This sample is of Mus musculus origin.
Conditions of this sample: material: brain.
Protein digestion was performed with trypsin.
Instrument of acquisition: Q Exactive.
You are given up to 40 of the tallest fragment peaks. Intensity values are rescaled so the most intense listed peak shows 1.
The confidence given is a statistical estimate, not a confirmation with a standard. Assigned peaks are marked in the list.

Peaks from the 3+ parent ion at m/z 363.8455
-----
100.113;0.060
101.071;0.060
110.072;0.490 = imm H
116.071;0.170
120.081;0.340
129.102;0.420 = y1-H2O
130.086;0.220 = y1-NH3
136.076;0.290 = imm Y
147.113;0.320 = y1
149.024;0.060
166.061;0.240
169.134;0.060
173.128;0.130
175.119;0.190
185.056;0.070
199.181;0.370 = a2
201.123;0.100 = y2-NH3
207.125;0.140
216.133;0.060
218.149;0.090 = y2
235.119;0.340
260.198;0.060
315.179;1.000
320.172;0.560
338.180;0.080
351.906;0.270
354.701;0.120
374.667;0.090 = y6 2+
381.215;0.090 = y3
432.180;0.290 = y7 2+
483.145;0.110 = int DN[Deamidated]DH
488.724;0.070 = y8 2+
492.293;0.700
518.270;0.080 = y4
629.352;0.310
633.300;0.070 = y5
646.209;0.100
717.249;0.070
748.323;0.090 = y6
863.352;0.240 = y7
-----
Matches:
1. LIDN[Deamidated]DHYAK - 99%
Formula: C48H72N12O17
Monoisotopic mass: 1088.5138 Da
Precursor error: +0.8 ppm
Backbone bonds with an ion: 8 of 8
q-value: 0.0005
Protein match: Spectrin alpha chain, erythrocytic 1 (Spta1, P08032)
Order taken from the database: none